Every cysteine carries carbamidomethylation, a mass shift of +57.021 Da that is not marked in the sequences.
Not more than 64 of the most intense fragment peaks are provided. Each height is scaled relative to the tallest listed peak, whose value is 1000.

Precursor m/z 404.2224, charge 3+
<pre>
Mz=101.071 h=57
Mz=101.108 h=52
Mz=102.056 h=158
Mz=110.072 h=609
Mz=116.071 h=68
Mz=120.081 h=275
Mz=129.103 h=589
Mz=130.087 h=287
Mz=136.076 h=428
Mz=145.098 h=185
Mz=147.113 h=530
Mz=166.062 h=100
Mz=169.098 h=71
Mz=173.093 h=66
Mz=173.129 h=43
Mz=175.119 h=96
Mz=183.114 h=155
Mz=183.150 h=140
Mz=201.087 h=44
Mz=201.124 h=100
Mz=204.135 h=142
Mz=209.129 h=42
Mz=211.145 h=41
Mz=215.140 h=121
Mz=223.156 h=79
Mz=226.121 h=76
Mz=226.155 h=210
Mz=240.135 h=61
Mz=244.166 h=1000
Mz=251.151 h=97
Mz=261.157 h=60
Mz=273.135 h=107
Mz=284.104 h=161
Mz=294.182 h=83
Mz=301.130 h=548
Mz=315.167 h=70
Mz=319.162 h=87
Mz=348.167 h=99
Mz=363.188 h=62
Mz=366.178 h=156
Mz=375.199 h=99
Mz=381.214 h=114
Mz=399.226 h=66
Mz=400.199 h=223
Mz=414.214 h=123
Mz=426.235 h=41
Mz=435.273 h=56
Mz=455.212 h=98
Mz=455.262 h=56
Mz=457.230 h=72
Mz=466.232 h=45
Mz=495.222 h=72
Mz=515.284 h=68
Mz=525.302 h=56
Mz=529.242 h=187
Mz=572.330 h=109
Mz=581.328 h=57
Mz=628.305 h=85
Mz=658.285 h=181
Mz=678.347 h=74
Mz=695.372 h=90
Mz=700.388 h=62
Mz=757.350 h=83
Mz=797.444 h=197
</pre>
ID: VYHLDEPIPK (prob. 99%)
Elemental formula: C57H87N13O16 | Calculated mass: 1209.6394 Da | Precursor error: +4.9 ppm | Explained intensity: 51% | Backbone bonds with an ion: 5 of 9 | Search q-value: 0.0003 | From protein: ABC transmembrane type-1 domain-containing protein (HMPREF9195_01267, A0AA87NQT2) | Location: 52-61
Fragment annotation:
ion	m/z
imm K	101.108
imm E	102.056
imm H	110.072
y1-H2O+	129.103
y1-NH3+	130.087
imm Y	136.076
y1+	147.113
y2-H2O+	226.155
y2+	244.166
internal HLD	366.178
b3+	400.199
internal YHL	414.214
internal LDEP	455.212
internal HLDE	495.222
internal YHLD	529.242
b5+	628.305
b6+	757.350
Apparently also in the isolation window: LNSLSFK/2 at m/z 404.73, with y2+ 294.182, b3+ 315.167, y3+ 381.214, b5+ 515.284, y5+ 581.328, y6+ 695.372

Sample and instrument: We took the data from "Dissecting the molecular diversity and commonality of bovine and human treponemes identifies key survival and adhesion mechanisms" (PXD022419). Recorded for this sample: organism: Treponema sp. T19; material: cell pellet. Enzyme: trypsin. The measurements were made on Q Exactive.